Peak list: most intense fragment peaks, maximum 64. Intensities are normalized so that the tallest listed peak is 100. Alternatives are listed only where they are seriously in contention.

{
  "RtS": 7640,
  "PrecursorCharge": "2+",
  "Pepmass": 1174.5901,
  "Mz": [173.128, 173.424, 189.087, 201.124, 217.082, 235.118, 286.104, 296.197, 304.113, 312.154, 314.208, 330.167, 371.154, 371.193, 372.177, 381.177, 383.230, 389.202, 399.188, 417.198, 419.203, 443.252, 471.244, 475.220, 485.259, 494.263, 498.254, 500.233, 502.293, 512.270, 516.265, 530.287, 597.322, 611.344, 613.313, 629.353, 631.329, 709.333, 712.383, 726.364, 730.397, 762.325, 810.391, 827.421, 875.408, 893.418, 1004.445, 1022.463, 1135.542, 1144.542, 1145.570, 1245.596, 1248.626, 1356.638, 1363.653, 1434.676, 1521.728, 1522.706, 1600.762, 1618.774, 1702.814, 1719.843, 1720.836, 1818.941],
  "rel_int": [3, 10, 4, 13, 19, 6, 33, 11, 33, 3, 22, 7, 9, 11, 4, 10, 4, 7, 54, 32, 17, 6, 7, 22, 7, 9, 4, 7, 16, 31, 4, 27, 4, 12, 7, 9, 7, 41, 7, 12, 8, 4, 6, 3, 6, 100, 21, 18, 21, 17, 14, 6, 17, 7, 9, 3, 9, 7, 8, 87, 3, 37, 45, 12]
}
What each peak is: y4 = 475.220; y6 +PH = 709.333; y8 +PS = 893.418; y9 +E = 1022.463; y10 +L = 1135.542; y11 +I = 1248.626; y12 +D = 1363.653; y14 +SA = 1521.728; y15 +P = 1618.774; b2 +SE = 217.082; b3 +S = 304.113; b4 +L = 417.198; b6 +LV = 629.353; b7 +T = 730.397; y8-18 = 875.408; y9-18 = 1004.445; y15-18 = 1600.762; b3-18 = 286.104; b4-18 = 399.188; b5-18 = 512.270; b6-18 = 611.344; b7-18 = 712.383; a2 = 189.087; a4 = 389.202; SL-28 internal = 173.128; SL internal = 201.124; PH internal = 235.118; SLL-18 internal = 296.197; ESL-18 internal = 312.154; SLL internal = 314.208; ESL internal = 330.167; PSAD internal = 371.154; PSPH internal = 419.203; ESLL internal = 443.252; DILE internal = 471.244; PSADIL internal = 597.322
Assignment: SESLLVTPSADILEPSPHPDML, high
PTMs: none | Calculated monoisotopic mass: 2347.1617 Da | Bonds covered: 13 of 21 | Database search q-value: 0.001 | Source protein: Sestrin-2 (SESN2, P58004) | Position in protein: 292-313 | Measured neutral mass: 2347.166 Da | Order not fixed by the main ion series: S1-E2, L5-V6, S9-A10, P15-S16, P17-H18, P19-L22

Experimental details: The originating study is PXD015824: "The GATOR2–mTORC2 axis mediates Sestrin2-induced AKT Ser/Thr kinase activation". Organism of origin: Homo sapiens. Sample details: strain: HepG2; material: cell lysate; extract: anti-Flag pull-down; time: 24 h after adenovirus. Protein digestion was performed with trypsin. Spectra were acquired by HCD fragmentation; the instrument was Orbitrap Fusion.